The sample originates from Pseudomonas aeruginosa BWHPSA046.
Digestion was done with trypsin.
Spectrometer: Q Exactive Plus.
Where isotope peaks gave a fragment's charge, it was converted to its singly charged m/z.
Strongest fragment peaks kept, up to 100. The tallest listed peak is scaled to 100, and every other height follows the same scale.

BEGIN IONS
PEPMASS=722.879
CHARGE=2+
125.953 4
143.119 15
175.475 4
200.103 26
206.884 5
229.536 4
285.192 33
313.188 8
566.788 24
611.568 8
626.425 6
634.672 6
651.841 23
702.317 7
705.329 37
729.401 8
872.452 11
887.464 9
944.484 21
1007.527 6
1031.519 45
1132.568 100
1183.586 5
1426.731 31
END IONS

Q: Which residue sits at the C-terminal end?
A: Lysine, symbol K.

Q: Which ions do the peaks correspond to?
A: 1132.57 is y11; 1031.52 is y10; 285.19 is a4; 200.10 is b3; 566.79 is y11²⁺; 651.84 is y13²⁺; 944.48 is y9; 872.45 is b10; 887.46 is y8; 729.40 is y6; 313.19 is b4

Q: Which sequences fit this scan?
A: AAGITSGSARPNSQK
Estimated probability: 0.99